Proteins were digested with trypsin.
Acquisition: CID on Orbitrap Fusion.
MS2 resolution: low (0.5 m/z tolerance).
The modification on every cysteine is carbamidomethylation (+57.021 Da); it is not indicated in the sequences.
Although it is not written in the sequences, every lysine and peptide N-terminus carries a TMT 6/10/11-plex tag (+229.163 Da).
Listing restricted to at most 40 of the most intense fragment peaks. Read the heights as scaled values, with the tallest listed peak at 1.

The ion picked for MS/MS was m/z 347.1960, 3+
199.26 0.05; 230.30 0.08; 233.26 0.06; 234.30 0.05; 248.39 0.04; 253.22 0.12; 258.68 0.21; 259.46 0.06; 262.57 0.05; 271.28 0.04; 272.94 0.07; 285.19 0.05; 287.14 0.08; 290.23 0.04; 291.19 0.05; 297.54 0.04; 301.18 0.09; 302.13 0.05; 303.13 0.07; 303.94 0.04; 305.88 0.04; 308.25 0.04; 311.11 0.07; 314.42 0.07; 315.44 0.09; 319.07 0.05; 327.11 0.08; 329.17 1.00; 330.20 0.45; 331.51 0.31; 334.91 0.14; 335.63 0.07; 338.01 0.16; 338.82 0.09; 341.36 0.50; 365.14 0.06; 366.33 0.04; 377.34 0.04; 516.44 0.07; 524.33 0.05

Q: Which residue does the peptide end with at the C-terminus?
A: Arginine, symbol R.

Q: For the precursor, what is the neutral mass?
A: The value is 1038.566 Da, the product of (m/z − 1.00728) and 3.

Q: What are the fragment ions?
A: y4 (524.33), b1 (287.14), b3^2+ (230.30), b4 (516.44), b4^2+ (258.68), precursor-18^3+ (341.36)

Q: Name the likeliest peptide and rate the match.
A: GATGFTTR
Conf.: 0.95

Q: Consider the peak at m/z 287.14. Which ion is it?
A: What appears at m/z 287.14 is b1, namely the first residue (G), charge 1+.

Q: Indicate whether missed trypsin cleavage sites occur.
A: Missed sites: 0.

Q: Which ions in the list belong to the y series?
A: y4.

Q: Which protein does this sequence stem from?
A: Pre-mRNA-processing factor 6 (Prpf6, Q91YR7), residues 24 to 31.